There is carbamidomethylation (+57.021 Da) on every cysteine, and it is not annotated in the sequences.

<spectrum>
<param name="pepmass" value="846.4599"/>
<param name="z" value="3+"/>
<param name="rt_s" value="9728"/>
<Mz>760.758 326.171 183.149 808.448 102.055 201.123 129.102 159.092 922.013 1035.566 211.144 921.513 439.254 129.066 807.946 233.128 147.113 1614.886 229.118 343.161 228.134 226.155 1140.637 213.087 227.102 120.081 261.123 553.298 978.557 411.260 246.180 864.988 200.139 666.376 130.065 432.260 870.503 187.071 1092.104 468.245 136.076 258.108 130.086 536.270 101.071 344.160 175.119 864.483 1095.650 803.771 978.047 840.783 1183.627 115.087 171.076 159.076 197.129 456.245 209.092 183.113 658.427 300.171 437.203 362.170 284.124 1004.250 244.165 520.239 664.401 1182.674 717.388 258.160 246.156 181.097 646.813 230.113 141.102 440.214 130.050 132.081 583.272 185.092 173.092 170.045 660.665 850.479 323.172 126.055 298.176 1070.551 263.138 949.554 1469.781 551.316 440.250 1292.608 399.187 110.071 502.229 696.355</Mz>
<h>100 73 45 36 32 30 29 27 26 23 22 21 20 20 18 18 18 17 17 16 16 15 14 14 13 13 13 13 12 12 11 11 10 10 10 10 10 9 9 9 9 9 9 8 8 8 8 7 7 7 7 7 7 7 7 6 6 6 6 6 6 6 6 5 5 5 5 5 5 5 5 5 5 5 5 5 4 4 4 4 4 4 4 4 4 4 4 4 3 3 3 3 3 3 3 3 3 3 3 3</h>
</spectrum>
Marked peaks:
ion	m/z
y(1)	147.113
y(2)	246.180
y(3)	432.260
y(5)	658.427
y(7)	870.503
y(9)	1095.650
y(10)	1182.674
y(14)	1614.886
y(14)(2+)	807.946
y(15)(2+)	864.483
y(16)(2+)	921.513
y(17)(2+)	978.047
y(18)(2+)	1035.566
y(19)(2+)	1092.104
y(20)(2+)	1140.637
y(20)(3+)	760.758
y(21)(3+)	803.771
b(2)	129.066
b(3)	258.108
b(5)	468.245
b(6)	583.272
b(7)	696.355
y(1)-H2O	129.102
y(1)-NH3	130.086
a(2)	101.071
a(3)	230.113
a(5)	440.250
precursor-NH3(3+)	840.783
internal GEP	284.124
internal PLD	326.171
internal DIN	343.161
internal PYT-H2O	344.160
internal PYT	362.170
internal PLDI	439.254
internal LDIN	456.245
internal PYTAS	520.239
internal PKPDI	551.316
internal PLDIN	553.298
internal PKPDII	664.401
internal PLDINI	666.376
imm. E	102.055
imm. Y	136.076
imm. W	159.092
y(15)(2+)+i	864.988
y(16)(2+)+i	922.013
y(17)(2+)+i	978.557
Peptide: AGEPLDINIPYTASPKPDIIWVK, probability 0.99
Calculated monoisotopic mass: 2536.3577 Da
Error: +0.1 ppm
Share of listed intensity explained: 59%
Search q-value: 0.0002
Taxon: Brugia malayi
Observed mass: 2536.358 Da

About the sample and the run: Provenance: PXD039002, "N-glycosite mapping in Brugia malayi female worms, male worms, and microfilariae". The sample was taken from Brugia malayi. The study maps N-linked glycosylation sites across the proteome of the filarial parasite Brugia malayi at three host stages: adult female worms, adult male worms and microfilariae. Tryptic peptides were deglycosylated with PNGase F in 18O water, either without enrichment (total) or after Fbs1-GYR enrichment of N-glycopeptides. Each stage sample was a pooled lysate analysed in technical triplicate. Experimental condition: material: whole worms; time: adult male; treatment: PNGase F deglycosylation in 18O water; extract: total tryptic peptides (no enrichment). Enzymatic digestion was performed using trypsin. The peptides were measured on Q Exactive.